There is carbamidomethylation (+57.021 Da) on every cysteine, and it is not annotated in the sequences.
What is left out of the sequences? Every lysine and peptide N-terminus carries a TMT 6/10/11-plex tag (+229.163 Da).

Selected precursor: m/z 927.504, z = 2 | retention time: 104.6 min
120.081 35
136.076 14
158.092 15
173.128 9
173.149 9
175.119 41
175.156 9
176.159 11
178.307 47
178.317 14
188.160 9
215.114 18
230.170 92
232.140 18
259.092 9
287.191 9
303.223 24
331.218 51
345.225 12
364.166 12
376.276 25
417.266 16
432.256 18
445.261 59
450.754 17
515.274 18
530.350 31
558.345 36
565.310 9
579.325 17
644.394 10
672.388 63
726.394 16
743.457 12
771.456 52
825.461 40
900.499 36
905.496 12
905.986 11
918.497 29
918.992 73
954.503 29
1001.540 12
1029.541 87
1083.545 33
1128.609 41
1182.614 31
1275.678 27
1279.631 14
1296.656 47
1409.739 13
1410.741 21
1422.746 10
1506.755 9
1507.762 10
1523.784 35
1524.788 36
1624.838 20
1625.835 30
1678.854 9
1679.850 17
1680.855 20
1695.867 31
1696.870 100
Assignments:
230.170	cleaved tag
1029.541	b7
918.992	precursor-17^2+
672.388	b4
445.261	b2
771.456	b5
331.218	b1
1296.656	y11
1128.609	b8
175.119	y1
825.461	y7
558.345	b3
900.499	b6
1524.788	y13 isotope
120.081	immonium F
1523.784	y13
1083.545	y9
530.350	a3
1182.614	y10
918.497	precursor-18^2+
954.503	y8
1275.678	b9
303.223	a1
1410.741	y12 isotope
215.114	y2-17
232.140	y2
432.256	y4
579.325	y5
726.394	y6
417.266	a2
158.092	y1-17
1279.631	y11-17
1409.739	y12
743.457	a5
1001.540	a7
345.225	y3
1507.762	y13-17 isotope
1422.746	b10
644.394	a4
259.092	internal-EE
1506.755	y13-17
Candidates: {"TNLNVEEVFFSIGR": "99%"}
Chemical formula: C81[13C]4H133N20[15N]O25
Calculated monoisotopic mass: 1852.9886 Da
Bonds covered: 13 of 13
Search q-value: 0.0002
Precursor neutral mass: 1852.993 Da
Residues the ladder does not order: none

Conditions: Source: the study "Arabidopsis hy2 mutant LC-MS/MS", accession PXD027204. Organism of origin: Arabidopsis thaliana. Recorded for this sample: strain: Col-4; material: seedlings; genotype: wild type; medium: half-strength Murashige and Skoog, 1% sucrose, agar; fraction: 5. Digestion protease: trypsin. The spectra come from Orbitrap Fusion Lumos, and fragmentation was by HCD.